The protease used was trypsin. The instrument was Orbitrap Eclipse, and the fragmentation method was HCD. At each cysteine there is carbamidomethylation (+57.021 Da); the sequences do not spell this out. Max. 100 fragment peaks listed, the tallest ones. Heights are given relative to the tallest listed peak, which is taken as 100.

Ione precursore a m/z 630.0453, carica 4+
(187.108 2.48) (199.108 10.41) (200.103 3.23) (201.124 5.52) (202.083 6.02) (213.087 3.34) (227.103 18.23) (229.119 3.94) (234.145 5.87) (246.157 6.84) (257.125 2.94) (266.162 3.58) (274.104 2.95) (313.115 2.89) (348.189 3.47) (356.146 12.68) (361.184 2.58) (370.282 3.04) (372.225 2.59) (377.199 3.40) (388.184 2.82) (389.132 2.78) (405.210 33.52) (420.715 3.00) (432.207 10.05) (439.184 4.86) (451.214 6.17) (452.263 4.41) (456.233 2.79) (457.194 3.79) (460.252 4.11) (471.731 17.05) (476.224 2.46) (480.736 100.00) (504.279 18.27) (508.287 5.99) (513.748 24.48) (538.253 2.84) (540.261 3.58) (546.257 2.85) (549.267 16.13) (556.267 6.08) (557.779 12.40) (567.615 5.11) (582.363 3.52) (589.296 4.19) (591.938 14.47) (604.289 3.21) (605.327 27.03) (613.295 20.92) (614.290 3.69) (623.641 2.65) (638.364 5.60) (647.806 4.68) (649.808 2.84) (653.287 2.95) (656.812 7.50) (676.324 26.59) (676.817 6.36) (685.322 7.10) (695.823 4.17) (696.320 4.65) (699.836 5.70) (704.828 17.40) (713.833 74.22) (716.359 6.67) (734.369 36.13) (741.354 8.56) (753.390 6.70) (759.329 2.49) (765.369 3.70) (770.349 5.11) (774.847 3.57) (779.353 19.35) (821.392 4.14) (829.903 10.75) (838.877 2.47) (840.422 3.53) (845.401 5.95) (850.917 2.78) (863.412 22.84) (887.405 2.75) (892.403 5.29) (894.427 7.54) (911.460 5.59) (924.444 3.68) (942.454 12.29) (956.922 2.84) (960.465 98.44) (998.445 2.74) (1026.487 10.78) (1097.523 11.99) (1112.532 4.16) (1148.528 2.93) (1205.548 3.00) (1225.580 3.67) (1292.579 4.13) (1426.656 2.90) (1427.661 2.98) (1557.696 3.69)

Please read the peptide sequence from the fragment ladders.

The precursor at m/z 630.0453 with charge 4+ has a neutral mass of 2516.152 Da.

y series, C-terminal residue first, counted from water plus a proton (19.018):
y2 234.145: +215.127 = a gap, perhaps K + S
y3 348.189: +114.044 = N
y4 405.210: +57.021 = G
y5 504.279: +99.069 = V
y6 605.327: +101.048 = T
y7 734.369: +129.042 = E
y8 863.412: +129.043 = E
y9 960.465: +97.053 = P
y11 1148.528: +188.063 = a gap, perhaps G + M, or S + T
y12 1205.548: +57.020 = G
y13 1292.579: +87.031 = S
Gap from the last y ion to MH+: 1224.58 = a gap, not read here

b series (read from the N-terminus; start 1.007, a proton):
b2 266.162: +265.155 = a gap, perhaps H + K
b4 452.263: +186.101 = a gap, perhaps S + V
b6 638.364: +186.101 = a gap, perhaps S + V
b7 753.390: +115.026 = D
b8 840.422: +87.032 = S
b9 911.460: +71.038 = A
b10 1026.487: +115.027 = D
b11 1097.523: +71.036 = A
b12 1225.580: +128.057 = Q
b? 1426.656: +201.076 = a gap, perhaps N + S
b? 1557.696: +131.040 = M

Between the cleavages of b 1426.656 and y 1148.528, by the precursor mass: 57.02 = G

Together the steps give (265.155 Da)(186.101 Da)(186.101 Da)DSADAQSGGMPEETVGN(215.127 Da), with each open stretch written as its mass.

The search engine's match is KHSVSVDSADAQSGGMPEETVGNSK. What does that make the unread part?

The gap of 265.155 is KH, calculated 265.154.
The gap of 186.101 is SV, calculated 186.100.
The gap of 186.101 is SV, calculated 186.100.
The gap of 215.127 is SK, calculated 215.127.
Peptide mass: 2516.145 Da (calculated).

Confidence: high, 99%
Identified fragments: y(9)^2 480.736; y(9) 960.465; b(15)^2 713.833; y(7) 734.369; y(4) 405.210; y(6) 605.327; b(10)^2 513.748; y(8) 863.412; b(12)^2 613.295; b(16)^2 779.353; y(5) 504.279; int(PE) 227.103; b(15)-H2O^2 704.828; y(9)-H2O^2 471.731; b(11)^2 549.267; int(PEE) 356.146; y(9)-H2O 942.454; b(11) 1097.523; b(10) 1026.487; int(PE-CO) 199.108; y(8)^2 432.207; b(9)-NH3 894.427; b(13)^2 656.812; b(14)^2 685.322; b(7) 753.390; y(7)-H2O 716.359; int(NS) 202.083; y(8)-H2O 845.401; y(2) 234.145; b(6) 638.364; b(9) 911.460; int(TV) 201.124; b(18)^2 892.403; b(16)-H2O^2 770.349; b(13)-H2O^2 647.806; b(4) 452.263; y(13) 1292.579; int(PEET) 457.194; b(16) 1557.696; b(12) 1225.580; b(2) 266.162; b(11)-H2O^2 540.261; b(8) 840.422; y(3) 348.189; b(7)^2 377.199; int(AQ) 200.103; b(12)-H2O^2 604.289; y(12) 1205.548; b(8)^2 420.715; b(15)+i 1427.661; int(DSA) 274.104; y(11) 1148.528; b(15) 1426.656; y(10)^2 546.257; b(19)^2 956.922; y(4)-NH3 388.184; b(9)^2 456.233; int(DSAD) 389.132; b(20)-H2O^2 998.445; int(SV) 187.108; b(15)^3 476.224
Looks chimeric with: KKIPDPDSDDVSEVDAR/3 at m/z 629.31, with y(2) 246.157; y(3) 361.184; b(3) 370.282; y(4) 460.252; b(5) 582.363; y(5) 589.296; y(6) 676.324